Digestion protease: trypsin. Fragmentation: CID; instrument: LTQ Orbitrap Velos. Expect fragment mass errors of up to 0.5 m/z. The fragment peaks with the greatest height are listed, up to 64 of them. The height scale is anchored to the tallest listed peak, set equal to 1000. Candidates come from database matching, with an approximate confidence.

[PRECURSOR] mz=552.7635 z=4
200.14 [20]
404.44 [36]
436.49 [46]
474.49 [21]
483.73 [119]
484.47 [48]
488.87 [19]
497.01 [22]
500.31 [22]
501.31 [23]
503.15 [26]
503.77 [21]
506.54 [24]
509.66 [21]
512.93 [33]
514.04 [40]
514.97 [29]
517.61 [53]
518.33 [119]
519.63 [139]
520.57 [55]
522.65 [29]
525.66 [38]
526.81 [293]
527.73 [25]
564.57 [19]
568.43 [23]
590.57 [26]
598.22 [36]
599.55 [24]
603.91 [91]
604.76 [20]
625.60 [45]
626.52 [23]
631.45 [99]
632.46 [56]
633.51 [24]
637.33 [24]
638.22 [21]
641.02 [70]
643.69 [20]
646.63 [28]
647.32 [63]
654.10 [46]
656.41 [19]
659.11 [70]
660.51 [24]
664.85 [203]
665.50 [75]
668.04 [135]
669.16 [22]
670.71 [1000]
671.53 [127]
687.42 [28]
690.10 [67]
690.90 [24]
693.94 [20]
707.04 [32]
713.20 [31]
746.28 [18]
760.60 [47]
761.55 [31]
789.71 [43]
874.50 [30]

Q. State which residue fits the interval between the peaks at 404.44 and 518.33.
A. Measured gap 113.89 versus residue mass 114.04: a match to asparagine (N).

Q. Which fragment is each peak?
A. {"404.44": "y3 +QTR", "518.33": "y4 +N", "631.45": "y5 +L", "760.60": "y6 +E", "874.50": "y7 +N", "603.91": "y14(3+)", "670.71": "y16(3+) +AE", "519.63": "b9(2+)", "668.04": "b11(2+) +C[Carbamidomethyl]H", "483.73": "b12(3+) +N", "526.81": "b13(3+) +E"}

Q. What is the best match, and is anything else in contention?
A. AKAEHDRQTC[Carbamidomethyl]HNELNQTR
Assignment confidence: very strong

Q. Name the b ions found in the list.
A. b9, b11, b12 and b13.